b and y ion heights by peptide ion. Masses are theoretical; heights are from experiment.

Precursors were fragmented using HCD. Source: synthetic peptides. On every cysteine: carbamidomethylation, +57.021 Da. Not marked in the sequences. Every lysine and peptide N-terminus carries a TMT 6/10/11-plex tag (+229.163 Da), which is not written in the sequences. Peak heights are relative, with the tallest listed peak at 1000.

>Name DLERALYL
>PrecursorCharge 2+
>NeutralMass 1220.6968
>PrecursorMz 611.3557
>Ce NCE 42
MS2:
372.216   1000 [b4++]
877.514   849 [y7]
345.197   803 [b1]
458.281   773 [b2]
587.324   758 [b3]
295.165   515 [y2]
764.430   455 [y6]
407.735   333 [b5++]
635.388   303 [y5]
464.277   258 [b6++]
132.102   167 [y1]
545.808   136 [b7++]
743.425   61 [b4]
927.546   30 [b6]
$$$$

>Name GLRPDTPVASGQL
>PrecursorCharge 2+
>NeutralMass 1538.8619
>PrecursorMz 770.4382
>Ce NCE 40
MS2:
768.457   1000 [b5]
568.835   444 [b9++]
533.316   426 [b8++]
612.351   296 [b10++]
483.782   278 [b7++]
556.377   259 [b3]
400.276   222 [b2]
435.256   222 [b6++]
640.862   204 [b11++]
132.102   148 [y1]
869.504   148 [b6]
1136.662   130 [b9]
287.192   111 [b1]
704.891   111 [b12++]
260.160   93 [y2]
1065.625   93 [b8]
1223.695   93 [b10]
653.430   56 [b4]
$$$$

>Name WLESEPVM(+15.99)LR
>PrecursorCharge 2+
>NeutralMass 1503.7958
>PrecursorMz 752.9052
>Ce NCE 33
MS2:
874.451   1000 [b5]
416.250   840 [b1]
658.376   520 [b3]
745.408   520 [b4]
175.119   490 [y1]
529.334   410 [b2]
631.360   380 [y5]
847.434   240 [y7]
1070.572   200 [b7]
1089.561   200 [y9]
288.203   140 [y2]
976.477   130 [y8]
971.504   60 [b6]
1217.607   60 [b8]
760.402   30 [y6]
1330.691   30 [b9]
435.238   20 [y3]
$$$$

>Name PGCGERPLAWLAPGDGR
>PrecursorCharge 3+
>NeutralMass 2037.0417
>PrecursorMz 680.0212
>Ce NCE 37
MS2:
232.140   1000 [y2]
175.119   240 [y1]
501.242   200 [y5]
677.350   170 [b10++]
1152.616   170 [y11]
942.479   150 [y9]
572.279   120 [y6]
871.442   120 [y8]
733.892   100 [b11++]
544.275   90 [b3]
685.363   90 [y7]
584.311   80 [b9++]
730.339   70 [b5]
443.724   60 [b6++]
601.297   60 [b4]
384.244   50 [b2]
903.962   50 [b15++]
769.411   40 [b12++]
932.472   40 [b16++]
1167.614   40 [b9]
1353.693   40 [b10]
404.189   30 [y4]
548.792   30 [b8++]
347.167   20 [y3]
654.862   20 [y12++]
1055.563   20 [y10]
1096.577   20 [b8]
$$$$

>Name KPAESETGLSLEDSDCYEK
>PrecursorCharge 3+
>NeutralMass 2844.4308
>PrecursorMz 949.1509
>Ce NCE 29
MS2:
629.856   1000 [b8++]
729.914   800 [b10++]
686.398   733 [b9++]
1145.498   533 [y7]
376.276   467 [y1]
1274.541   467 [y8]
587.428   400 [b1]
828.412   400 [y4]
1030.471   400 [y6]
505.318   333 [y2]
550.821   333 [b6++]
850.977   333 [b12++]
908.491   333 [b13++]
1474.657   333 [y10]
601.345   267 [b7++]
668.382   267 [y3]
1387.625   200 [y9]
294.218   133 [b1++]
442.784   133 [b4++]
786.456   133 [b11++]
1009.520   133 [b15++]
1100.635   133 [b6]
1258.704   133 [b8]
1371.788   133 [b9]
884.561   67 [b4]
1201.683   67 [b7]
1458.820   67 [b10]
$$$$

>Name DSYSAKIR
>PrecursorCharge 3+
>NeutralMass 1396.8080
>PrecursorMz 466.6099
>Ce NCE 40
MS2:
175.119   1000 [y1]
555.813   320 [b6++]
527.316   290 [y7++]
432.229   230 [b2]
345.197   210 [b1]
595.292   160 [b3]
682.325   140 [b4]
753.362   90 [b5]
288.203   60 [y2]
402.269   50 [y5++]
803.530   40 [y5]
358.753   30 [y4++]
483.800   30 [y6++]
323.234   20 [y3++]
$$$$

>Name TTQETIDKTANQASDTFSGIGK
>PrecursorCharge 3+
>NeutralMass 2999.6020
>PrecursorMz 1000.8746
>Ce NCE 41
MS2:
433.297   1000 [y2]
1018.525   840 [b7]
690.435   580 [y5]
603.403   530 [y4]
938.551   520 [y7]
689.367   480 [b4]
790.414   450 [b5]
331.218   390 [b1]
376.276   370 [y1]
560.324   320 [b3]
831.459   320 [b11++]
837.503   310 [y6]
895.488   310 [b12++]
1140.610   250 [y9]
688.395   240 [b8++]
1032.036   240 [b15++]
432.266   230 [b2]
546.381   220 [y3]
903.498   220 [b6]
738.919   210 [b9++]
1211.647   210 [y10]
974.523   160 [b14++]
1053.578   140 [y8]
774.438   130 [b10++]
992.049   130 [y15++]
931.007   100 [b13++]
1453.748   80 [y12]
1524.786   80 [y13]
1339.706   60 [y11]
1082.560   50 [b16++]
1156.629   50 [y18++]
1199.611   50 [b18++]
1375.783   30 [b8]
$$$$

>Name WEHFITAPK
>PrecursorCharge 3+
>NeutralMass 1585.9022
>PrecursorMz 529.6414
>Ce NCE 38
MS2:
473.328   1000 [y2]
341.679   930 [b3++]
682.351   580 [b3]
545.292   360 [b2]
645.413   350 [y4]
415.213   330 [b4++]
376.276   270 [y1]
544.366   160 [y3]
237.168   150 [y2++]
758.497   90 [y5]
829.419   70 [b4]
416.250   50 [b1]
471.755   40 [b5++]
522.279   20 [b6++]
557.798   20 [b7++]
272.686   10 [y3++]
905.566   10 [y6]
942.503   10 [b5]
$$$$

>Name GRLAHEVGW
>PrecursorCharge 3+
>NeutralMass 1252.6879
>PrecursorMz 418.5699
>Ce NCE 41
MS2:
382.740   1000 [b5++]
447.261   643 [b6++]
205.097   464 [y1]
627.414   452 [b4]
314.211   286 [b4++]
222.150   274 [b2++]
262.119   226 [y2]
443.293   107 [b2]
556.377   95 [b3]
764.473   95 [b5]
278.692   60 [b3++]
287.192   48 [b1]
893.515   36 [b6]
496.796   24 [b7++]
$$$$

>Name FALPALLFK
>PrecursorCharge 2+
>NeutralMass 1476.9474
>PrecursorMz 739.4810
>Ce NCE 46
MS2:
448.276   1000 [b2]
377.239   890 [b1]
561.360   400 [b3]
523.344   260 [y2]
376.276   230 [y1]
636.428   130 [y3]
729.450   130 [b5]
917.602   100 [y6]
749.512   50 [y4]
658.413   40 [b4]
842.534   40 [b6]
820.549   30 [y5]
$$$$